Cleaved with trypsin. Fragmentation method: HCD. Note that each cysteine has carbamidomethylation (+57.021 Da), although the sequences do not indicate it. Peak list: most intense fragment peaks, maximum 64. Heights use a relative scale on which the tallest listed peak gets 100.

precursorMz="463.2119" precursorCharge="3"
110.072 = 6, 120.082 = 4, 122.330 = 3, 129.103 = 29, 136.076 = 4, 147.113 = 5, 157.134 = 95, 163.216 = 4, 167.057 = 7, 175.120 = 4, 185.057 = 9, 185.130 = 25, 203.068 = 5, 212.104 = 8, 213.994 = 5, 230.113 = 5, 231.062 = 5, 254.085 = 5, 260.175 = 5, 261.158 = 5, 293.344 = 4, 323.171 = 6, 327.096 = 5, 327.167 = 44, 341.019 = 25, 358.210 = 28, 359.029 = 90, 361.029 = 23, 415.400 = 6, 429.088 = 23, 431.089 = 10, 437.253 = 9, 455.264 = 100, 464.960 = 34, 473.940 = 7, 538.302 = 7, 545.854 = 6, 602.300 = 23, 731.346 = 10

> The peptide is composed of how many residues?
12 residues long.

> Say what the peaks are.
{"y1 +K": 147.113, "y2 +N": 261.158, "y3 +P": 358.210, "y4 +P": 455.264, "y5 +M(+15.99)": 602.300, "y6 +E": 731.346, "b2 +AI": 185.130, "y1-H2O": 129.103, "y4-H2O": 437.253, "y5-CH4SO": 538.302, "a2": 157.134, "int(DD-CO)": 203.068, "int(PN)": 212.104, "int(DD)": 231.062}

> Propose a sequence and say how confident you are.
#1 AIDDNQEM(+15.99)PPNK [99%]

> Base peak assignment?
m/z 455.264 is identified as y4, representing the last 4 residues (PPNK), charge 1+.

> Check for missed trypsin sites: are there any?
Count: 0.

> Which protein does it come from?
THO complex subunit 2 (THOC2, Q8NI27), residues 912 to 923.

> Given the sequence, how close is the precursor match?
With a calculated m/z of 463.2101, the error comes to +3.8 ppm.